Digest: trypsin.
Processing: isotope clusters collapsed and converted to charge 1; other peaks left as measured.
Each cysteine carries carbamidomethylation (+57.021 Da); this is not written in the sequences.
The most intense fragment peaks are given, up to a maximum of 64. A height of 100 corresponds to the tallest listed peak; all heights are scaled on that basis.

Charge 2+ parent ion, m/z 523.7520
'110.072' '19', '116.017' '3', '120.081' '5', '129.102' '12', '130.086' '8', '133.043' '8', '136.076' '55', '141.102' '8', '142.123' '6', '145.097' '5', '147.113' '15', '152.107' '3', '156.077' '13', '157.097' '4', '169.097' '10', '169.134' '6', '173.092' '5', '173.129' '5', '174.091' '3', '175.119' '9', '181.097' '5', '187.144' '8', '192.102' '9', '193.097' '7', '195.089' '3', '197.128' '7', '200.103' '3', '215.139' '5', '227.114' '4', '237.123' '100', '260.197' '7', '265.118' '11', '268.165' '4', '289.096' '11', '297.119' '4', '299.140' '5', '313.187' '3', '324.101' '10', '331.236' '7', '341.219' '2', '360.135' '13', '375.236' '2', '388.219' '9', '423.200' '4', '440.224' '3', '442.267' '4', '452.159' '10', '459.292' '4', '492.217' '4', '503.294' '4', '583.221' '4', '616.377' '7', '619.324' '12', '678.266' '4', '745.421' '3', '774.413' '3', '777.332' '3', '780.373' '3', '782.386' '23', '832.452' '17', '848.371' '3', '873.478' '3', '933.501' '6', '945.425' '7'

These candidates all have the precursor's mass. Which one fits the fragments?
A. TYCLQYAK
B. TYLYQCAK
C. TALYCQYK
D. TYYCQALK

D, namely TYYCQALK.

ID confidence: confident, 99%
Assignments: 129.102 = y1-H2O; 130.086 = y1-NH3; 133.043 = immonium C(cam); 136.076 = immonium Y; 147.113 = y1; 200.103 = internal-QA; 237.123 = a2; 260.197 = y2; 265.118 = b2; 289.096 = internal-CQ; 313.187 = internal-QAL; 324.101 = internal-YC; 331.236 = y3; 360.135 = internal-CQA; 442.267 = y4-NH3; 452.159 = internal-YCQ; 459.292 = y4; 619.324 = y5; 782.386 = y6